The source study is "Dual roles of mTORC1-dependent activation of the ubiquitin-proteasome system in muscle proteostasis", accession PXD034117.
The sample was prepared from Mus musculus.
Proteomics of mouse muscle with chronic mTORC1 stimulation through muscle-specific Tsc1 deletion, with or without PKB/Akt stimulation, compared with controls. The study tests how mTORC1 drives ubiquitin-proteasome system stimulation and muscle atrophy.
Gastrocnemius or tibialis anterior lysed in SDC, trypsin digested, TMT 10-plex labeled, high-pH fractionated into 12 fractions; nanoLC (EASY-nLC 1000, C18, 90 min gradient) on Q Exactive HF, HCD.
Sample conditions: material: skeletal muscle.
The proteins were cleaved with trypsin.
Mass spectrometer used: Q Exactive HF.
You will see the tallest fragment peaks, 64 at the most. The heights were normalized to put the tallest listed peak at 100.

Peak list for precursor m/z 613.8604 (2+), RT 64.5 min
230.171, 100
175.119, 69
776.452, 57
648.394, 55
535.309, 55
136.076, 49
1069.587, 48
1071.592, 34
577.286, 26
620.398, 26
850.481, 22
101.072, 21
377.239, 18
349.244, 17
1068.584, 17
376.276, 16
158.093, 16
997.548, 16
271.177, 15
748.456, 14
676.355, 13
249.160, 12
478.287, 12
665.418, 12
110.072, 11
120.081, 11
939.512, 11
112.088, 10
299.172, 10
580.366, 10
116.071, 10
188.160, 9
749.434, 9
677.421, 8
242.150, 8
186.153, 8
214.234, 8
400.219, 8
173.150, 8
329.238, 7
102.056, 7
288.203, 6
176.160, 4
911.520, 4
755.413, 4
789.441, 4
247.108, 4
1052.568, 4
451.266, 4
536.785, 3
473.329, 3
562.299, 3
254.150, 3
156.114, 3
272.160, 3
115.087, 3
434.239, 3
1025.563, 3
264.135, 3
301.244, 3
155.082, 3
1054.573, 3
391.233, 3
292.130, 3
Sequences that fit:
1. (tmt)-FTGLQYLR 0.99
Modifications: a TMT 6/10/11-plex tag on the N-terminus | Molecular formula: C55[13C]4H92N13[15N]O14 | Intensity explained: 66% | Backbone bonds with an ion: 7 of 7 | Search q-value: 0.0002 | From protein: Lumican (Lum, P51885) | Protein's organism: Mus musculus
Fragment assignments: 175.119 [y1]; 288.203 [y2]; 451.266 [y3]; 749.434 [y6]; 850.481 [y7]; 377.239 [b1]; 478.287 [b2]; 535.309 [b3]; 648.394 [b4]; 776.452 [b5]; 939.512 [b6]; 158.093 [y1-NH3]; 271.177 [y2-NH3]; 434.239 [y3-NH3]; 562.299 [y4-NH3]; 349.244 [a1]; 620.398 [a4]; 748.456 [a5]; 911.520 [a6]; 242.150 [internal LQ]; 254.150 [internal TGL-H2O]; 264.135 [internal QY-CO]; 272.160 [internal TGL]; 292.130 [internal QY]; 299.172 [internal GLQ]; 400.219 [internal TGLQ]; 101.072 [imm. Q]; 112.088 [imm. R-NH3]; 120.081 [imm. F]; 136.076 [imm. Y]; 230.171 [tag ion]